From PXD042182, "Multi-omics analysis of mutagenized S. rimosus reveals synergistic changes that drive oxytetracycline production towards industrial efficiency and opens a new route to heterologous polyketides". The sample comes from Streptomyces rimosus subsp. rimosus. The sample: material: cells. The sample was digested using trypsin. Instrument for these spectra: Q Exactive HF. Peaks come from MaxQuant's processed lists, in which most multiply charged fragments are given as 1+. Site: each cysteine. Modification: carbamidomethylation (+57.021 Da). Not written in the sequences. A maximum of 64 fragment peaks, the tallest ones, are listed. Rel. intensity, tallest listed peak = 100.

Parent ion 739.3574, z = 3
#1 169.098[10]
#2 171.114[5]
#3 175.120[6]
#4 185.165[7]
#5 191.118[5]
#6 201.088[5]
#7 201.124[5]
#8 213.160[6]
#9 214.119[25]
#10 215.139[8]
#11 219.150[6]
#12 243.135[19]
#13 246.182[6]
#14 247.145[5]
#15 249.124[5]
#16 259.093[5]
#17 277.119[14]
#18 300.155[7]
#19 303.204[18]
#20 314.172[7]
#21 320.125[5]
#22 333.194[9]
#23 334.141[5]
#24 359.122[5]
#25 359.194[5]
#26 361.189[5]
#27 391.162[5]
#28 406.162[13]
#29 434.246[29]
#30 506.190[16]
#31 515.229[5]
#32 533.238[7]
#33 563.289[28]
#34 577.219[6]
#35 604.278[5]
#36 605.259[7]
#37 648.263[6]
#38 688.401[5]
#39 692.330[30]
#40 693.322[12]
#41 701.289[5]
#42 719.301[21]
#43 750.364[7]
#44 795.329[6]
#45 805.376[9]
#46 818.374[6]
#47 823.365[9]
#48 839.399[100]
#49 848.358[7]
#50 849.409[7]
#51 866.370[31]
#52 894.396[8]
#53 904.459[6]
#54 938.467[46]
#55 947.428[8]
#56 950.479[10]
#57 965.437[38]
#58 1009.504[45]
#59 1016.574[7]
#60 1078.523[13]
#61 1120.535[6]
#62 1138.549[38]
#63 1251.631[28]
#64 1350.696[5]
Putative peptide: AAAFGDADFVIEAVFEEMGVK [99%]
Mods: none; Elemental formula: C101H150N22O32S; Calculated mass: 2215.0507 Da; Mass error: -0.2 ppm; Matched intensity: 82%; Bond coverage: 16 of 20; Species: Streptomyces rimosus; Observed mass: 2215.050 Da
Fragment matches:
int AV	171.114
int VI-CO	185.165
int EA	201.088
int VI	213.160
b3	214.119
int IE-CO	215.139
int FV-CO	219.150
int IE	243.135
y2	246.182
int FV	247.145
int FE-CO	249.124
int EE	259.093
int FE	277.119
int EAV	300.155
y3	303.204
int IEA	314.172
int FGD	320.125
a4	333.194
int ADF	334.141
int GDAD	359.122
b4	361.189
int AFGD	391.162
int FEE	406.162
y4	434.246
b6-H2O	515.229
b6	533.238
y5	563.289
b7	604.278
y6	692.330
b8-H2O	701.289
b8	719.301
y7	839.399
b9-H2O	848.358
b9	866.370
y8	938.467
b10-H2O	947.428
b10	965.437
y9	1009.504
b11	1078.523
y10-H2O	1120.535
y10	1138.549
y11	1251.631
y12	1350.696